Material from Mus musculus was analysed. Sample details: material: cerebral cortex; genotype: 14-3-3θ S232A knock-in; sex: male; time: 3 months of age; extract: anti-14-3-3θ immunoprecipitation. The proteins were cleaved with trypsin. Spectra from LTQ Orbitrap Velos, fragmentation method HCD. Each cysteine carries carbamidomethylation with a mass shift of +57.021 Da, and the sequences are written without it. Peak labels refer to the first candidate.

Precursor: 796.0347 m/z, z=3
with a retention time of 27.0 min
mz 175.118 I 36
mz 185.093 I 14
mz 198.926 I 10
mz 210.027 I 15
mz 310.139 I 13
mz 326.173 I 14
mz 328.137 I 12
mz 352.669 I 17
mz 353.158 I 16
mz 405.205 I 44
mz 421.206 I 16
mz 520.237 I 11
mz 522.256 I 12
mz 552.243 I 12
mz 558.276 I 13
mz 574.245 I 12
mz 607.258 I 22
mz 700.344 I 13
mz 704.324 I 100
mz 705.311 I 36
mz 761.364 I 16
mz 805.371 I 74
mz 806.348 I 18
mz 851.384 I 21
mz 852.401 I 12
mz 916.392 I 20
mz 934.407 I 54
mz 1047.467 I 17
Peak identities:
704.324: y(6)
805.371: y(7)
934.407: y(8)
405.205: y(3)
175.118: y(1)
607.258: y(5)
916.392: y(8)-H2O
352.669: y(6)^2
1047.467: y(9)
353.158: b(4)-H2O
421.206: int(PPPE)
185.093: int(PS)
522.256: int(PPPET)
520.237: y(4)
Peptide call: GDTPPPETITDTNLETPSDTER (fairly high)
Monoisotopic mass: 2385.0820 Da
Precursor mass error: +0.1 ppm
Matched intensity: 68%
Cleavages seen: 8 of 21
Source protein: Capping protein inhibiting regulator of actin like (Cracdl, E9Q3M9)
Position in protein: 658-679
Species: Mus musculus
Precursor neutral mass: 2385.082 Da